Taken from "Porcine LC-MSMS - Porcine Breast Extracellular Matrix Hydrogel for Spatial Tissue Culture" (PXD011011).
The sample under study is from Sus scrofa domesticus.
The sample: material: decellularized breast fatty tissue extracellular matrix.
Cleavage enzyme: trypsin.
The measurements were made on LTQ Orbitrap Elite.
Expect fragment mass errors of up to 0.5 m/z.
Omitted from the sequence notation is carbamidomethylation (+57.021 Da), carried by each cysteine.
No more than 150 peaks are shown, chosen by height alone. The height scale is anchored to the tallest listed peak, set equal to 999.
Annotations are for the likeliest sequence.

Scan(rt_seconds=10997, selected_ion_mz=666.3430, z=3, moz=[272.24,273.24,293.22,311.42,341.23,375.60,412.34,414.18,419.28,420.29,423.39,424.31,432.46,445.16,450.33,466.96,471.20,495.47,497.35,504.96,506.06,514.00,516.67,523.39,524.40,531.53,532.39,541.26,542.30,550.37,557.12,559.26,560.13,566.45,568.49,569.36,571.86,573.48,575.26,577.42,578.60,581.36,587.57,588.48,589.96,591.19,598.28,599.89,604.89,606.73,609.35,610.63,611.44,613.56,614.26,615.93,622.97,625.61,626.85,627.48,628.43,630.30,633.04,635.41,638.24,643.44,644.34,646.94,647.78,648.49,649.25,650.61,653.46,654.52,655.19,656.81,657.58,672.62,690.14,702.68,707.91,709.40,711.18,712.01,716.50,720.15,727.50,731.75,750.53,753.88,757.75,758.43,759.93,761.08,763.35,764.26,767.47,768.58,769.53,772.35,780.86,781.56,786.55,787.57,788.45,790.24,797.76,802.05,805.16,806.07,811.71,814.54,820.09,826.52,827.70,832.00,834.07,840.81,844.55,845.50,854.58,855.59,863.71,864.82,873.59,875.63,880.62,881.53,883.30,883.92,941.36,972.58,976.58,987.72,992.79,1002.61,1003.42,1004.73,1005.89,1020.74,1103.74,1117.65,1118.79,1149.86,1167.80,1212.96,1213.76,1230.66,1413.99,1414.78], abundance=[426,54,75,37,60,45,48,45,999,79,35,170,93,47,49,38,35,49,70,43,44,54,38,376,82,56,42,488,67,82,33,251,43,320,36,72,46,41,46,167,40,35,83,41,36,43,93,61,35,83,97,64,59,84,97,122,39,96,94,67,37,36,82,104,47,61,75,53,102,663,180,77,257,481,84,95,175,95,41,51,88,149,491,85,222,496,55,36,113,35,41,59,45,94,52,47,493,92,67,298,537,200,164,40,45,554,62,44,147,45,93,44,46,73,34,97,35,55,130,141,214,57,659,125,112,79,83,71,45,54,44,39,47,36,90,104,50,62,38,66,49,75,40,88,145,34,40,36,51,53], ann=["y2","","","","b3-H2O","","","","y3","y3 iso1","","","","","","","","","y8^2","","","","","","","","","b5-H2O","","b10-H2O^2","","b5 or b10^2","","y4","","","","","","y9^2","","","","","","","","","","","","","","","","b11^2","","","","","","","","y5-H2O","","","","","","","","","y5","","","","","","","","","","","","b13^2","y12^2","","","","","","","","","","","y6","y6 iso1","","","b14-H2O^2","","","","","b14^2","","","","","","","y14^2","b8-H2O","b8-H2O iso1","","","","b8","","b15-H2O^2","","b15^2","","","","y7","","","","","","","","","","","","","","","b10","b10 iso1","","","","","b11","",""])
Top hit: ETQTVSVVCLLNSFFPR
Confidence: very high
Molecular formula: C89H141N23O27S
Theoretical neutral mass: 1996.0088 Da
Mass error: -0.8 ppm
Explained intensity: 41%
Bond coverage: 10 of 16
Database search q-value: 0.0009
Precursor neutral mass: 1996.007 Da
Cleavage: one end was not made by the enzyme